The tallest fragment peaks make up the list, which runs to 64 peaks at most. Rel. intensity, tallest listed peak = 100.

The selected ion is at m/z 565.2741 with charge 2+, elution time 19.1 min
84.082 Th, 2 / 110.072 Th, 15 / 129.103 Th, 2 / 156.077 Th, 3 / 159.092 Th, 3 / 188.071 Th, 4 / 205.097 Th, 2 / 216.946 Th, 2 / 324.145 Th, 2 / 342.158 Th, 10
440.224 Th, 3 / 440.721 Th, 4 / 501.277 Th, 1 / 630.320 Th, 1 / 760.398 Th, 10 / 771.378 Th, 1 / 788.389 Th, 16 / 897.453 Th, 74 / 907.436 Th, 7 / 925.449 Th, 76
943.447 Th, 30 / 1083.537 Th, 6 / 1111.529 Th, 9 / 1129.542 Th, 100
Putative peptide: RSKEESAHW 0.99
Formula: C48H72N16O16
Monoisotopic mass: 1128.5312 Da
Precursor error: +2.1 ppm
Matched intensity: 83%
Bond coverage: 4 of 8
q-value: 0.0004
From protein: Replication termination factor 2 (RTF2, Q9BY42)
Taxon: Homo sapiens
Residues whose order the peaks leave open: R1-E4, S6-A7
Peak assignments:
mz,ion
205.097,y1
342.158,y2
501.277,b4
630.320,b5
788.389,b7
925.449,b8
324.145,y2-H2O
907.436,b8-H2O
760.398,a7
897.453,a8
1129.542,precursor
84.082,immonium K-NH3
110.072,immonium H
159.092,immonium W

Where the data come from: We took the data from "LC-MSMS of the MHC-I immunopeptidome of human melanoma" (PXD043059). The biological material was derived from Homo sapiens. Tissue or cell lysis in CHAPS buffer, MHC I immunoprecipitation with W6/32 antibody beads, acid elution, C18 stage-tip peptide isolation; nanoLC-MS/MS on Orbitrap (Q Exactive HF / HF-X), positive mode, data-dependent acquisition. Experimental condition: extract: MHC class I immunoprecipitated peptides. These are peptides measured without any protease digest.